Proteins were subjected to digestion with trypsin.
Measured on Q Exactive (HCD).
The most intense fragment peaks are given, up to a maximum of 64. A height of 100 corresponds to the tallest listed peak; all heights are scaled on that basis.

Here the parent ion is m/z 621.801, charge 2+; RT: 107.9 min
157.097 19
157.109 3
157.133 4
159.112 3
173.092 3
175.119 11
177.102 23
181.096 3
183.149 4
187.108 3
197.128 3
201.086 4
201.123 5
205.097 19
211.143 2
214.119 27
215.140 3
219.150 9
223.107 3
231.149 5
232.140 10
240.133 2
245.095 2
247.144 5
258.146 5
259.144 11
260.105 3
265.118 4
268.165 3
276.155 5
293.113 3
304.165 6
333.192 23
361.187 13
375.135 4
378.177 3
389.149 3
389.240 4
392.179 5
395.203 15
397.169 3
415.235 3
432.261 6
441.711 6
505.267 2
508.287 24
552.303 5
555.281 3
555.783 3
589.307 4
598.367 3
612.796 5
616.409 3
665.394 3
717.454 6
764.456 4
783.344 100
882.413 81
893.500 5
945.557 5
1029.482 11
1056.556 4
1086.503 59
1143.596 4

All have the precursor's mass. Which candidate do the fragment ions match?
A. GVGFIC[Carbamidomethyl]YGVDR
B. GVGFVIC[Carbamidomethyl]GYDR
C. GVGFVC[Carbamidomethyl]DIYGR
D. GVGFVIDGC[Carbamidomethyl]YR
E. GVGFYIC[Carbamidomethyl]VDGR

Answer C: GVGFVC[Carbamidomethyl]DIYGR.

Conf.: 99%
Fragment matches:
m/z 783.344: y6
m/z 882.413: y7
m/z 1086.503: y9
m/z 214.119: b3
m/z 508.287: y4
m/z 177.102: internal GF-CO
m/z 333.192: a4
m/z 157.097: b2
m/z 205.097: internal GF
m/z 395.203: y3
m/z 361.187: b4
m/z 1029.482: y8
m/z 175.119: y1
m/z 232.140: y2
m/z 219.150: internal FV-CO
m/z 441.711: y7(2+)
m/z 304.165: internal VGF
m/z 612.796: p-H2O(2+)
m/z 247.144: internal FV
m/z 392.179: y6(2+)
m/z 375.135: internal VC[Carbamidomethyl]D
m/z 389.149: internal C[Carbamidomethyl]DI
m/z 260.105: internal VC[Carbamidomethyl]
m/z 378.177: y3-NH3
m/z 157.109: y1-H2O